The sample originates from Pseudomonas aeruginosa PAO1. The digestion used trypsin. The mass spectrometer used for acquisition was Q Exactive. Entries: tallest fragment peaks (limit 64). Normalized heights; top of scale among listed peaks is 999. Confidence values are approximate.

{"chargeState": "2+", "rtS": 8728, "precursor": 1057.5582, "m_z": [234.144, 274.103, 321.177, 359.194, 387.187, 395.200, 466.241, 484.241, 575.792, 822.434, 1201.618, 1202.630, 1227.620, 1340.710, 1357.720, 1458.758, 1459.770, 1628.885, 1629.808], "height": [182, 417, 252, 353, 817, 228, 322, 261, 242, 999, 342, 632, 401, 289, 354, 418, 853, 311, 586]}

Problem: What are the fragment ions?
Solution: 234.14 [y2] | 321.18 [y3] | 484.24 [y4] | 822.43 [y8] | 1201.62 [y11] | 1357.72 [y13] | 1458.76 [y14] | 274.10 [b3] | 387.19 [b4] | 359.19 [a4]

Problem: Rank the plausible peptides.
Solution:
- GTDLVAVTGVHIEPLGAYSSK - 0.99

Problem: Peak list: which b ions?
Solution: b3 and b4.